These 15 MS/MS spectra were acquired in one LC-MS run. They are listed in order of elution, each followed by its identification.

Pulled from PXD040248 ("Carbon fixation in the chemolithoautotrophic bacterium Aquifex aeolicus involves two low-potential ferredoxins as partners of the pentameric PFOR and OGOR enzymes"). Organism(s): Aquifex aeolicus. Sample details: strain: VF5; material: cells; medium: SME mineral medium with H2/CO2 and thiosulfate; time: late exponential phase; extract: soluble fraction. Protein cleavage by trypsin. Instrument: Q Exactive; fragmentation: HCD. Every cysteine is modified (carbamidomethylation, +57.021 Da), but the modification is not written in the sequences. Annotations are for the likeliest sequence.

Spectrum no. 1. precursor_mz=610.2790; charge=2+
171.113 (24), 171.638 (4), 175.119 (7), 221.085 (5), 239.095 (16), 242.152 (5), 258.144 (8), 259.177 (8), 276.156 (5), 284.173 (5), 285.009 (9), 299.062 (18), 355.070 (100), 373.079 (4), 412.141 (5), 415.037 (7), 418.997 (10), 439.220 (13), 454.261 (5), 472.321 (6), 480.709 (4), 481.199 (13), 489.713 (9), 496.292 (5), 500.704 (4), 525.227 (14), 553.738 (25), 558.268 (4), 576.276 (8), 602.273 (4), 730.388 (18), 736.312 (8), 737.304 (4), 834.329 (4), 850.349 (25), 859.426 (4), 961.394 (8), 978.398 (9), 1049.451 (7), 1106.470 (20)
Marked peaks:
mz,ion
276.156,y2
439.220,y3
576.276,y4
736.312,y5
850.349,y6
978.398,y7
489.713,y7++
1049.451,y8
525.227,y8++
1106.470,y9
553.738,y9++
171.113,b2
242.152,b3
258.144,y2-H2O
558.268,y4-H2O
961.394,y7-NH3
480.709,y7-H2O++
481.199,y7-NH3++
412.141,int(NCH)
Best candidate: LGAQNCHYEK
Est. probability: 99%
Lower-ranked matches: none
Mods: only the fixed ones
Cleavages seen: 8 of 9
Observed mass: 1218.543 Da

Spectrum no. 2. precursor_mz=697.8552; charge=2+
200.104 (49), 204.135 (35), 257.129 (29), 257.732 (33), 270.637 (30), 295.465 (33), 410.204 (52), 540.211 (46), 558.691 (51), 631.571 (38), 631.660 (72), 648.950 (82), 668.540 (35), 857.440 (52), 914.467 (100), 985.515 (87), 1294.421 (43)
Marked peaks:
mz,ion
204.135,y2
857.440,y9
914.467,y10
985.515,y11
410.204,b4
Best candidate: [-17.0265]-QVAQAGGAGNPEKGK
Est. probability: 90%
Lower-ranked matches: none
Mods: cyclisation to pyroglutamate on the N-terminus
Cleavages seen: 4 of 14
Observed mass: 1393.696 Da

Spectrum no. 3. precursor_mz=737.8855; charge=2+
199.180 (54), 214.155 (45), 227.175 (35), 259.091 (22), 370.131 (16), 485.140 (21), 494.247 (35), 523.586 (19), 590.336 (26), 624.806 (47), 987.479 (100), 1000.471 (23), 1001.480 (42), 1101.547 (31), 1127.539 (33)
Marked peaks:
mz,ion
590.336,y5
987.479,y9
494.247,y9++
1101.547,y10
624.806,y11++
227.175,b2
199.180,a2
Best candidate: LIFNPQGDREASK
Est. probability: 90%
Lower-ranked matches: none
Mods: none
Cleavages seen: 4 of 12
Observed mass: 1473.756 Da

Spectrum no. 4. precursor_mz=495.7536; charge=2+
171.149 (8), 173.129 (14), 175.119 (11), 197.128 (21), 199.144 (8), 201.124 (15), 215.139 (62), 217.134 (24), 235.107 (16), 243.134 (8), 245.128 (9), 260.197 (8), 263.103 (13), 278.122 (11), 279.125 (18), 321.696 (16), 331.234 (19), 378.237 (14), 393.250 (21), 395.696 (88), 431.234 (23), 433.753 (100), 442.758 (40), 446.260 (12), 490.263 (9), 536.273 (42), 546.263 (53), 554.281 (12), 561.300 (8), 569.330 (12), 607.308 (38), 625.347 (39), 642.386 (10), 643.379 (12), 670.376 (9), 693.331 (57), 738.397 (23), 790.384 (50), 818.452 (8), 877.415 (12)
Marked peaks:
mz,ion
175.119,y1
431.234,y4
546.263,y5
693.331,y6
790.384,y7
395.696,y7++
877.415,y8
201.124,b2
173.129,a2
Best candidate: ISPFDANAR
Est. probability: 99%
Lower-ranked matches: none
Mods: none
Cleavages seen: 6 of 8
Observed mass: 989.493 Da

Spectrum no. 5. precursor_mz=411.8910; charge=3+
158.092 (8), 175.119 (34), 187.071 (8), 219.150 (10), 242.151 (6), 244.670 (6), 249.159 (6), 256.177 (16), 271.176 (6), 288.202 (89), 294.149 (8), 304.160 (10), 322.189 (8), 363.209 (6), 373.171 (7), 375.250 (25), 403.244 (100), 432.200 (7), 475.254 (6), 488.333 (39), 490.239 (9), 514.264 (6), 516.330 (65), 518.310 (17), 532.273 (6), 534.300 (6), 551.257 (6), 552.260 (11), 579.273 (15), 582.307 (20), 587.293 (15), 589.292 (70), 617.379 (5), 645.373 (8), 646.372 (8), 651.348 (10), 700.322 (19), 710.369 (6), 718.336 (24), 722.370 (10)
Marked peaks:
mz,ion
175.119,y1
288.202,y2
532.273,y4
589.292,y5
718.336,y6
256.177,b2
403.244,b3
516.330,b4
645.373,b5
158.092,y1-NH3
271.176,y2-NH3
514.264,y4-H2O
700.322,y6-H2O
375.250,a3
488.333,a4
617.379,a5
187.071,int(EG)
Best candidate: RVFIEGEDLR
Est. probability: 99%
Lower-ranked matches: none
Mods: none
Cleavages seen: 7 of 9
Observed mass: 1232.651 Da

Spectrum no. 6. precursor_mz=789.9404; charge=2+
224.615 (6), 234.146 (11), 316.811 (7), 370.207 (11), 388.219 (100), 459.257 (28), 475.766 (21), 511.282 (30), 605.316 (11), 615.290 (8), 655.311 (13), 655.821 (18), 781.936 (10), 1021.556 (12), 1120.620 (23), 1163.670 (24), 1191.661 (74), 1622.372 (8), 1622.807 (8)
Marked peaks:
mz,ion
234.146,y2
388.219,y4
459.257,y5
605.316,b5
475.766,b8++
1021.556,b9
511.282,b9++
1120.620,b10
1191.661,b11
370.207,y4-H2O
1163.670,a11
Best candidate: RVHPDVVFAVAPGSK
Est. probability: 90%
Lower-ranked matches: none
Mods: none
Cleavages seen: 6 of 14
Observed mass: 1577.866 Da

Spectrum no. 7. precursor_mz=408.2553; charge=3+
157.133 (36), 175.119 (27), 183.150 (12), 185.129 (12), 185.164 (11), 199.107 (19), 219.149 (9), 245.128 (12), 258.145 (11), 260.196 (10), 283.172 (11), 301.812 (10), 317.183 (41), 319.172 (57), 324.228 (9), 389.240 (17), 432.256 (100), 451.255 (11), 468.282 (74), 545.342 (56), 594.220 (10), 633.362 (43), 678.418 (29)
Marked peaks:
mz,ion
175.119,y1
319.172,y3
432.256,y4
545.342,y5
258.145,b2
468.282,b4
283.172,b5++
678.418,b6
245.128,y2-NH3
451.255,b4-NH3
324.228,int(LPL)
Best candidate: KEPLPLLLGSR
Est. probability: 99%
Lower-ranked matches: none
Mods: none
Cleavages seen: 7 of 10
Observed mass: 1221.744 Da

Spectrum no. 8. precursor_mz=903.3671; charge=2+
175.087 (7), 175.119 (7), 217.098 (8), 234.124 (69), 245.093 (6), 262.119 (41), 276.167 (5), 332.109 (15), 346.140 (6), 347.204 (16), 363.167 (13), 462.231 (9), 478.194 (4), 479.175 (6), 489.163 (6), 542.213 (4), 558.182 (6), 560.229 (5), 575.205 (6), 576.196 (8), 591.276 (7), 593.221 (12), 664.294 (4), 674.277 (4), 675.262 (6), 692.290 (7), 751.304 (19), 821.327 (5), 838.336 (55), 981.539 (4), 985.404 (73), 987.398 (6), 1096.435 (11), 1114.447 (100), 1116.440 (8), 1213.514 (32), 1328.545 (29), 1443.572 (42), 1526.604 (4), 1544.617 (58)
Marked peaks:
mz,ion
175.119,y1
276.167,y2
347.204,y3
462.231,y4
591.276,y5
751.304,y6
838.336,y7
985.404,y8
1114.447,y9
1213.514,y10
1328.545,y11
1443.572,y12
1544.617,y13
262.119,b2
363.167,b3
478.194,b4
593.221,b5
692.290,b6
821.327,b7
1096.435,y9-H2O
1526.604,y13-H2O
245.093,b2-NH3
346.140,b3-NH3
575.205,b5-H2O
576.196,b5-NH3
674.277,b6-H2O
675.262,b6-NH3
234.124,a2
664.294,a6
332.109,int(TDD)
479.175,int(FTDD)
Best candidate: NFTDDVEFSCEDATR
Est. probability: 99%
Lower-ranked matches: none
Mods: only the fixed ones
Cleavages seen: 13 of 14
Observed mass: 1804.720 Da

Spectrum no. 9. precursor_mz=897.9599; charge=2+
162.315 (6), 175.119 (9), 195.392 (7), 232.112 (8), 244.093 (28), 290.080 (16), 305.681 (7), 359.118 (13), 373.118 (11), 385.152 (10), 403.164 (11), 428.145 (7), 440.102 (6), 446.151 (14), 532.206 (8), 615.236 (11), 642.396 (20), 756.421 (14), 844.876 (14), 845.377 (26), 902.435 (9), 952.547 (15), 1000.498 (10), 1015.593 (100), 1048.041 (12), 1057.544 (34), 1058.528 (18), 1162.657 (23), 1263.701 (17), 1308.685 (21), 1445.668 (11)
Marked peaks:
mz,ion
175.119,y1
642.396,y5
1015.593,y8
1162.657,y9
1263.701,y10
403.164,b3
532.206,b4
385.152,b3-H2O
615.236,b5-H2O
290.080,int(CE)
Best candidate: ELCETFPLYPELKR
Est. probability: 90%
Lower-ranked matches: none
Mods: only the fixed ones
Cleavages seen: 6 of 13
Observed mass: 1793.905 Da

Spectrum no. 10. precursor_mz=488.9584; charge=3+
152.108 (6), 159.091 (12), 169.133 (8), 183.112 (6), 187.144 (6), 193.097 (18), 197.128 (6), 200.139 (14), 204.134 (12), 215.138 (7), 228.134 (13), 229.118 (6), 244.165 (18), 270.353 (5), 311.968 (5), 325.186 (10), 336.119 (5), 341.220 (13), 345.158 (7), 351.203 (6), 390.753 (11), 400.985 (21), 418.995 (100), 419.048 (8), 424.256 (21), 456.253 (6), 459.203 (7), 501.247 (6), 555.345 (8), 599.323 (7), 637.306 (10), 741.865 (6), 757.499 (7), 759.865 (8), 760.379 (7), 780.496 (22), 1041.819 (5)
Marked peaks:
mz,ion
244.165,y2
780.496,y7
390.753,y7++
228.134,b2
341.220,b3
501.247,b4
200.139,a2
325.186,int(PVQ)
345.158,int(ICA)
424.256,int(PVQV)
Best candidate: NLICALPVQVIPK
Est. probability: 90%
Lower-ranked matches: none
Mods: only the fixed ones
Cleavages seen: 5 of 12
Observed mass: 1463.853 Da

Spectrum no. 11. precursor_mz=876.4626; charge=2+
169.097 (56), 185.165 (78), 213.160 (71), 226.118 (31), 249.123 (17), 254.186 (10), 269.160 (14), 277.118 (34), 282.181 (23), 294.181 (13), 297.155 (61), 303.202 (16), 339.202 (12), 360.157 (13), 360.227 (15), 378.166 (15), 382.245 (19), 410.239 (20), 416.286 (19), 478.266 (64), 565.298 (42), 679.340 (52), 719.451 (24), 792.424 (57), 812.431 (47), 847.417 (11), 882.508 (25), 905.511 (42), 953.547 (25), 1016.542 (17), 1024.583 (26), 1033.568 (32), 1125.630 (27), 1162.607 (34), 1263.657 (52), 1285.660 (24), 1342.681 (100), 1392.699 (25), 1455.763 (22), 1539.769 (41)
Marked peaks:
mz,ion
303.202,y3
416.286,y4
719.451,y7
882.508,y8
953.547,y9
1024.583,y10
1125.630,y11
1285.660,y12
1342.681,y13
1455.763,y14
812.431,y16++
226.118,b3
297.155,b4
410.239,b5
269.160,a4
382.245,a5
282.181,int(PAI)
339.202,int(PAIG)
Best candidate: GAPAIGCTAAYGFVLGVK
Est. probability: 99%
Lower-ranked matches: none
Mods: only the fixed ones
Cleavages seen: 12 of 17
Observed mass: 1750.911 Da
Probable co-eluting peptide: IVFETEQLLNSPSFK (2+), giving b2 213.160, y2 294.181, b3 360.227, y4 478.266, y5 565.298, y6 679.340, y7 792.424, b7 847.417, y8 905.511, y9 1033.568, y10 1162.607, y11 1263.657, y12 1392.699, y13 1539.769

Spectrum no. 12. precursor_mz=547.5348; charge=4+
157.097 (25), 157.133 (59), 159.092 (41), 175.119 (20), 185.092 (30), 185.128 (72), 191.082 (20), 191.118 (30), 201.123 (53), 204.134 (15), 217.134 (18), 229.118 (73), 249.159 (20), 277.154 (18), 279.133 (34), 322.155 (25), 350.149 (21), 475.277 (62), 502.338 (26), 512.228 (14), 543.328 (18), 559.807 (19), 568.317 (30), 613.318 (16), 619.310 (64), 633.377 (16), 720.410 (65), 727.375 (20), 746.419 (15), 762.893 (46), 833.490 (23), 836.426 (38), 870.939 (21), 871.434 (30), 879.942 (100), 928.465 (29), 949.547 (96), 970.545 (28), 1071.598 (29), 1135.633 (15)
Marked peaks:
mz,ion
175.119,y1
502.338,y4
633.377,y5
720.410,y6
833.490,y7
970.545,y8
1071.598,y9
727.375,y12++
762.893,y13++
836.426,y14++
879.942,y15++
928.465,y16++
619.310,y16+++
185.128,b2
870.939,y15-H2O++
871.434,y15-NH3++
157.133,a2
157.097,int(PS-CO)
185.092,int(PS)
201.123,int(IS)
Best candidate: IAFPSFANMHTHISMTLLR
Est. probability: 99%
Lower-ranked matches: none
Mods: none
Cleavages seen: 13 of 18
Observed mass: 2186.110 Da

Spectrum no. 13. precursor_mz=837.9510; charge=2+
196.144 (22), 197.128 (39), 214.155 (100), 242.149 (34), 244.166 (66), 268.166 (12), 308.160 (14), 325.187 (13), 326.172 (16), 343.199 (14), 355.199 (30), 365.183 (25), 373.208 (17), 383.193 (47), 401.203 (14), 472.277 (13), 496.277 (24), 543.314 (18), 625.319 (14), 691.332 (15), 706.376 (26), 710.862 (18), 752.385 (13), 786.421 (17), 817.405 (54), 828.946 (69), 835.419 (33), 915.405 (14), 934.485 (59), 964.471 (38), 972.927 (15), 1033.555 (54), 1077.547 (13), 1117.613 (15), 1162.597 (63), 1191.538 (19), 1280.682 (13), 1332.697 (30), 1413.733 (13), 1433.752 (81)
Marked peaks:
mz,ion
244.166,y2
373.208,y3
472.277,y4
543.314,y5
706.376,y6
835.419,y7
934.485,y8
1033.555,y9
1162.597,y10
1332.697,y12
1433.752,y13
242.149,b2
343.199,b3
355.199,y3-H2O
817.405,y7-H2O
325.187,b3-H2O
326.172,b3-NH3
383.193,b4-NH3
496.277,b5-NH3
625.319,b6-NH3
1413.733,b13-H2O
214.155,a2
828.946,parent-H2O++
401.203,int(TGLE)
Best candidate: QITGLEVVEYAVEPK
Est. probability: 99%
Lower-ranked matches: none
Mods: none
Cleavages seen: 11 of 14
Observed mass: 1673.887 Da

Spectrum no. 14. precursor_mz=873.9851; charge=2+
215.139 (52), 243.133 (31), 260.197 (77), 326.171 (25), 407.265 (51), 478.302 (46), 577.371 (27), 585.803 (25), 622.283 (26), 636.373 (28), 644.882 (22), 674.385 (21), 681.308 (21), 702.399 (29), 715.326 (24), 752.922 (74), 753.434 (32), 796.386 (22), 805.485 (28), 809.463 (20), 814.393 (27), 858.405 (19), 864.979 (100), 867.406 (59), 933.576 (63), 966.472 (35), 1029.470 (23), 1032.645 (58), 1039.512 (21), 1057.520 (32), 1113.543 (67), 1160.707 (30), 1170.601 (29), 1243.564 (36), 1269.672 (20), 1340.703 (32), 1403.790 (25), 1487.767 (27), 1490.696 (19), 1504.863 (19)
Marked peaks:
mz,ion
260.197,y2
407.265,y3
478.302,y4
577.371,y5
805.485,y7
933.576,y8
1032.645,y9
1160.707,y10
644.882,y11++
1403.790,y12
702.399,y12++
752.922,y13++
809.463,y14++
243.133,b2
715.326,b6
814.393,b7
1057.520,b9
1170.601,b10
585.803,b10++
1269.672,b11
1340.703,b12
1487.767,b13
636.373,y11-NH3++
326.171,b3-H2O
796.386,b7-H2O
1039.512,b9-H2O
215.139,a2
864.979,parent-H2O++
Best candidate: ELTDQQVKDIVAFLK
Est. probability: 99%
Lower-ranked matches: none
Mods: none
Cleavages seen: 13 of 14
Observed mass: 1745.956 Da

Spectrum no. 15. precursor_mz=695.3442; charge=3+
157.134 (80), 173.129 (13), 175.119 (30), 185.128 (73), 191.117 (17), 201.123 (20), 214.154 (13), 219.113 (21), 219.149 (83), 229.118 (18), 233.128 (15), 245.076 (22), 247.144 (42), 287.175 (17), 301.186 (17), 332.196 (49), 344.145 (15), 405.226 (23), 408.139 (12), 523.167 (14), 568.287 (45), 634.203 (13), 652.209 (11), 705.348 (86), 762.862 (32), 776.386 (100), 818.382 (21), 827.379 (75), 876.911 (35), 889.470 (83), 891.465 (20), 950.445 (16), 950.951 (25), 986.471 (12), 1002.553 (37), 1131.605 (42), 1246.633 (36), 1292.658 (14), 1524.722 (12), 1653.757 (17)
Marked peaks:
mz,ion
175.119,y1
405.226,y3
568.287,y4
705.348,y5
776.386,y6
889.470,y7
1002.553,y8
1131.605,y9
1246.633,y10
1524.722,y12
762.862,y12++
1653.757,y13
827.379,y13++
876.911,y14++
950.445,y15++
185.128,b2
332.196,b3
818.382,y13-H2O++
157.134,a2
191.117,int(AF-CO)
201.123,int(VE-CO)
219.113,int(AF)
219.149,int(FV-CO)
229.118,int(VE)
245.076,int(ED)
247.144,int(FV)
344.145,int(VED)
408.139,int(EDY)
523.167,int(EDYD)
950.951,y15++ isotope
Best candidate: IAFVEDYDELLAHYMVR
Est. probability: 99%
Lower-ranked matches: none
Mods: none
Cleavages seen: 13 of 16
Observed mass: 2083.011 Da